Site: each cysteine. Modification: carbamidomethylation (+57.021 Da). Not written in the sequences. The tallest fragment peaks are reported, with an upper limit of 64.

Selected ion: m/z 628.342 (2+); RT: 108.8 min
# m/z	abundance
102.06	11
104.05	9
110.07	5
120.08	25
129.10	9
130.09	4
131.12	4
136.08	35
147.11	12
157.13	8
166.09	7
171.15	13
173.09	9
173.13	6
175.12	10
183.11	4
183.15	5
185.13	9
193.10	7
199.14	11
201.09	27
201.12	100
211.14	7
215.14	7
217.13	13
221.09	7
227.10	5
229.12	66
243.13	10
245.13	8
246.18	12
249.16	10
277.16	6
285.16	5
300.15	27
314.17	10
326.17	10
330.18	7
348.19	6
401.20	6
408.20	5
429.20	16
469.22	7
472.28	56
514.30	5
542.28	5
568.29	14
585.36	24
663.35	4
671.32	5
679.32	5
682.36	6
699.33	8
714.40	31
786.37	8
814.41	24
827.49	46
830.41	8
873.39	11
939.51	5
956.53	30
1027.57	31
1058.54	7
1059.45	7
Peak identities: y1 +K = 147.11, y2 +V = 246.18, y4 +PE = 472.28, y5 +L = 585.36, y6 +E = 714.40, y7 +L = 827.49, y8 +E = 956.53, y9 +A = 1027.57, b2 +DL = 229.12, b3 +A = 300.15, b4 +E = 429.20, b5 +L = 542.28, b6 +E = 671.32, y1-H2O = 129.10, y1-NH3 = 130.09, y8-NH3 = 939.51, a2 = 201.12, a4 = 401.20, internal LA-CO = 157.13, internal AE-CO = 173.09, internal LP-CO = 183.15, internal LA = 185.13, internal AE = 201.09, internal LP = 211.14, internal EL-CO = 215.14, internal PE = 227.10, internal EL = 243.13, internal LAE = 314.17, internal PEV = 326.17, imm E = 102.06
Candidates, best first: {"DLAELELPEVK": 0.99}
PTMs: none; Share of listed intensity explained: 65%; Bond coverage: 8 of 10; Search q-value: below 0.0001; Neutral mass: 1254.669 Da
Likely also present: LYAAPFYGESSMVMYR (3+, m/z 628.96): y1 = 175.12, b2 = 277.16, b3 = 348.19, y3 = 469.22, y4 = 568.29, b6 = 663.35, y5 = 699.33, y7 = 873.39, y9 = 1059.45

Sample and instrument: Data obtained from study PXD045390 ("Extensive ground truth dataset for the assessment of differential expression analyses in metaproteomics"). Digestion enzyme: trypsin. MS/MS on Orbitrap Exploris 480, fragmentation by HCD.